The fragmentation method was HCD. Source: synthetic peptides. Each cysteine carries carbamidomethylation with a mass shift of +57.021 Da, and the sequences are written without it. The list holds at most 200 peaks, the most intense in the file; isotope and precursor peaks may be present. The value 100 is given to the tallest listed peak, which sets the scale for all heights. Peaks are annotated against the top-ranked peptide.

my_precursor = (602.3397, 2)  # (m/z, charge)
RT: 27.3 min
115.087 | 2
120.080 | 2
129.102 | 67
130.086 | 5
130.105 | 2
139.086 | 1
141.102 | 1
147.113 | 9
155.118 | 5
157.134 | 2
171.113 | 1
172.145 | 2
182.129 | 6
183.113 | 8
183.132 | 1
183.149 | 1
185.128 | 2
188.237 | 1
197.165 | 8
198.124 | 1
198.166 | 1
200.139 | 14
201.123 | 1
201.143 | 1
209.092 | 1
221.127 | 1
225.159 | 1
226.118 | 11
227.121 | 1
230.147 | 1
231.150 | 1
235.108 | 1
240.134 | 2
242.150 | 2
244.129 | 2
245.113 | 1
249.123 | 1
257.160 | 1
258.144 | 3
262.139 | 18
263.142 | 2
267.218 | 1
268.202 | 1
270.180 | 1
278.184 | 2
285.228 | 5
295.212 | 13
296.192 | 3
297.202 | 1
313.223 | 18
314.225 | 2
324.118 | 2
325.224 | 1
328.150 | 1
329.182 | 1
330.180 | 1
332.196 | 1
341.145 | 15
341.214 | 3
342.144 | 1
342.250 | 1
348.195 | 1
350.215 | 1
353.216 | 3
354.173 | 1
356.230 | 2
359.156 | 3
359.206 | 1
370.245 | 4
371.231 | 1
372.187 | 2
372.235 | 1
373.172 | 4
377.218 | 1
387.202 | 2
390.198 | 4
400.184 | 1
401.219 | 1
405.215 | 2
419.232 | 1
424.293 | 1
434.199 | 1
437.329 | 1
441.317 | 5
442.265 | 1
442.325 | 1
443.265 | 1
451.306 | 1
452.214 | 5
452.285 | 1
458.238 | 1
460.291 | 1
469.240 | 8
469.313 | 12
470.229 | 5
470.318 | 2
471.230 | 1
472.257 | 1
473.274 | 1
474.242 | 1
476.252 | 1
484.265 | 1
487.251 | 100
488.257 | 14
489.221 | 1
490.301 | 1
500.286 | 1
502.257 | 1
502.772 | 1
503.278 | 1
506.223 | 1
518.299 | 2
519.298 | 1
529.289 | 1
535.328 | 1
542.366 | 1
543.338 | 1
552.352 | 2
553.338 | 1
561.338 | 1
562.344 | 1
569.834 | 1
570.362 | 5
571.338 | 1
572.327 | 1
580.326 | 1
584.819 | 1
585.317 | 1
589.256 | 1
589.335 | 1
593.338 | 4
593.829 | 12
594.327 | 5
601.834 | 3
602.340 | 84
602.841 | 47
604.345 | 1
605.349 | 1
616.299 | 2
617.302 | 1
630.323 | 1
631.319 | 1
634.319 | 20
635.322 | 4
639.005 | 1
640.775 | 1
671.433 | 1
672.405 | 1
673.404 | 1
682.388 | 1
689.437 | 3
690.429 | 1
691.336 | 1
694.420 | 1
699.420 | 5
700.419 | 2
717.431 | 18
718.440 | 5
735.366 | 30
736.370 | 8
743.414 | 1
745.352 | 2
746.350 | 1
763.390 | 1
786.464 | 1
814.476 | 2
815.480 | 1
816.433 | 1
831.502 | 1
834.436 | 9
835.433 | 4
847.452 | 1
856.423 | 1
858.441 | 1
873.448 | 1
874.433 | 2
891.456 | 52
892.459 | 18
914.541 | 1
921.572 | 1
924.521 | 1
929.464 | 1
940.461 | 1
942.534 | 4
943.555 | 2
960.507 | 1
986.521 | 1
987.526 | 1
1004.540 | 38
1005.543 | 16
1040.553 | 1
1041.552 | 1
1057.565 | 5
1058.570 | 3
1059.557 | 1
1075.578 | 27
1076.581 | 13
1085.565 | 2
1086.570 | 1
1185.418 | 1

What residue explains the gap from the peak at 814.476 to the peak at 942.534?
Between the peaks lies a gap of 128.058, matching glutamine (Q), for which the residue mass is 128.059.

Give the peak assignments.
147.113 [y(1) +K], 262.139 [y(2) +D], 390.198 [y(3) +Q], 487.251 [y(4) +P], 634.319 [y(5) +F], 735.366 [y(6) +T], 834.436 [y(7) +V], 891.456 [y(8) +G], 1004.540 [y(9) +I], 502.772 [y(9)^2+], 1075.578 [y(10) +A], 200.139 [b(2) +KA], 313.223 [b(3) +I], 370.245 [b(4) +G], 469.313 [b(5) +V], 570.362 [b(6) +T], 717.431 [b(7) +F], 814.476 [b(8) +P], 942.534 [b(9) +Q], 1057.565 [b(10) +D], 529.289 [b(10)^2+], 129.102 [y(1)-18], 130.086 [y(1)-17], 244.129 [y(2)-18], 245.113 [y(2)-17], 372.187 [y(3)-18], 373.172 [y(3)-17], 469.240 [y(4)-18], 470.229 [y(4)-17], 873.448 [y(8)-18], 874.433 [y(8)-17], 986.521 [y(9)-18], 182.129 [b(2)-18], 183.113 [b(2)-17], 295.212 [b(3)-18], 353.216 [b(4)-17], 451.306 [b(5)-18], 452.285 [b(5)-17], 552.352 [b(6)-18], 553.338 [b(6)-17], 699.420 [b(7)-18], 350.215 [b(7)-18^2+], 924.521 [b(9)-18], 172.145 [a(2)], 285.228 [a(3)], 342.250 [a(4)], 441.317 [a(5)], 542.366 [a(6)], 689.437 [a(7)], 914.541 [a(9)], 593.338 [prec-18^2+], 593.829 [prec-17^2+], 602.340 [prec^2+], 157.134 [internal-AI-28], 171.113 [internal-IG], 185.128 [internal-AI], 198.124 [internal-PQ-28], 201.123 [internal-VT], 221.127 [internal-TF-28], 226.118 [internal-PQ], 240.134 [internal-GVT-18], 242.150 [internal-AIG], 249.123 [internal-TF], 258.144 [internal-GVT], 270.180 [internal-IGV], 341.145 [internal-PQD], 371.231 [internal-IGVT], 405.215 [internal-GVTF], 120.080 [imm(F)], 130.105 [y(1)-18 M+1], 183.132 [b(2)-18 M+1], 201.143 [b(2) M+1], 227.121 [internal-PQ M+1], 263.142 [y(2) M+1], 314.225 [b(3) M+1], 372.235 [internal-IGVT M+1], 442.325 [a(5) M+1], 470.318 [b(5) M+1], 471.230 [y(4)-17 M+1], 488.257 [y(4) M+1], 503.278 [y(9)^2+ M+1], 594.327 [prec-17^2+ M+1], 602.841 [prec^2+ M+1], 635.322 [y(5) M+1], 700.419 [b(7)-18 M+1], 718.440 [b(7) M+1], 736.370 [y(6) M+1], 815.480 [b(8) M+1], 835.433 [y(7) M+1], 892.459 [y(8) M+1], 987.526 [y(9)-18 M+1], 1005.543 [y(9) M+1], 1058.570 [b(10) M+1], 1076.581 [y(10) M+1]

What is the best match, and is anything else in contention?
* KAIGVTFPQDK: 0.99

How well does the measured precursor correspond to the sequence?
The m/z should be 602.3402 in theory, so the error is -0.9 ppm.

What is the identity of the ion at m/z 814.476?
m/z 814.476 is due to b(8), that is, the first 8 residues (KAIGVTFP), charge 1+.